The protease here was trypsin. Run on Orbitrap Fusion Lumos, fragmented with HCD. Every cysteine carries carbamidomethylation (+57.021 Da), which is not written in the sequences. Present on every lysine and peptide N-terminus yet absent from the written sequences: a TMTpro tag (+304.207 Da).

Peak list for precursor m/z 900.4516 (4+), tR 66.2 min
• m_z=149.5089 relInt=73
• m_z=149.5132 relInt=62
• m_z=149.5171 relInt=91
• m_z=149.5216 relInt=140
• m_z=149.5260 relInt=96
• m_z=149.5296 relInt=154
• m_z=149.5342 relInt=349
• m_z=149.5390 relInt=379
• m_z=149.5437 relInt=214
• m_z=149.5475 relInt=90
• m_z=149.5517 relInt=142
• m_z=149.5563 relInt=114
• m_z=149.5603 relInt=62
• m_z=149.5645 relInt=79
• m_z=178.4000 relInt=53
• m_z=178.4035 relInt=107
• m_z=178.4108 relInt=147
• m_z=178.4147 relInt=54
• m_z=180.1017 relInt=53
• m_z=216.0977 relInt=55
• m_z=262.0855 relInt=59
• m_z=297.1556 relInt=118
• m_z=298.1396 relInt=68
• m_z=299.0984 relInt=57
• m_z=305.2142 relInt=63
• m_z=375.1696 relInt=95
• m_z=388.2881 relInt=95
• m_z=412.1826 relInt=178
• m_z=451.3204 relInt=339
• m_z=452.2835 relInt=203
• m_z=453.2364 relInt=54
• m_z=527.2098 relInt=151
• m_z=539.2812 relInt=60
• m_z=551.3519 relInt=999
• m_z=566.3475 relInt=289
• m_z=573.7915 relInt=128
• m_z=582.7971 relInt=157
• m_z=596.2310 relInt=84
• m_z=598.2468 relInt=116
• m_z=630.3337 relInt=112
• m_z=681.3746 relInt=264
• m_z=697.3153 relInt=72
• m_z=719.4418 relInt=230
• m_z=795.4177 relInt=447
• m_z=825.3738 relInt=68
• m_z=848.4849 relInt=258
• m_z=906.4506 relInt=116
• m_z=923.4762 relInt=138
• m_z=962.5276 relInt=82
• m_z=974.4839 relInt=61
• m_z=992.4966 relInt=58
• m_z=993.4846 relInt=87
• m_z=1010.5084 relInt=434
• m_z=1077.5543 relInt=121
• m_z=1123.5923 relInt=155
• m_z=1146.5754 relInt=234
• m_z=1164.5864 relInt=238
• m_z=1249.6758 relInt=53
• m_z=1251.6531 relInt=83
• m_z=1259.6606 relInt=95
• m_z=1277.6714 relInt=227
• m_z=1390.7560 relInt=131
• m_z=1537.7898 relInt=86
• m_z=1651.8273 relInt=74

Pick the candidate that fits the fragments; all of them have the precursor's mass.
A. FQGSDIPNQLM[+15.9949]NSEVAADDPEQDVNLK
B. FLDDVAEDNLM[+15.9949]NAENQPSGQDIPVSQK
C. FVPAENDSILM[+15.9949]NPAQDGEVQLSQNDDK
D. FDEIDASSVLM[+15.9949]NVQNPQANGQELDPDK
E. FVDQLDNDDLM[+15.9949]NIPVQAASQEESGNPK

Option C.

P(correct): 0.99
Interpreted peaks:
  216.0977 internal-SQ
  262.0855 internal-M[+15.9949]N
  297.1556 internal-PAQ
  298.1396 internal-PAE
  305.2142 intact tag
  375.1696 internal-LM[+15.9949]N
  412.1826 internal-PAEN
  451.3204 y1
  452.2835 b1
  453.2364 y5-H2O 2+
  527.2098 internal-PAEND
  551.3519 b2
  566.3475 y2
  598.2468 internal-PAQDGE
  681.3746 y3
  719.4418 b4
  795.4177 y4
  848.4849 b5
  906.4506 y5-NH3
  923.4762 y5
  962.5276 b6
  974.4839 y15 2+
  992.4966 y6-H2O
  993.4846 y6-NH3
  1010.5084 y6
  1077.5543 b7
  1123.5923 y7
  1146.5754 b8-H2O
  1164.5864 b8
  1249.6758 a9
  1251.6531 y8
  1259.6606 b9-H2O
  1277.6714 b9
  1390.7560 b10
  1537.7898 b11
  1651.8273 b12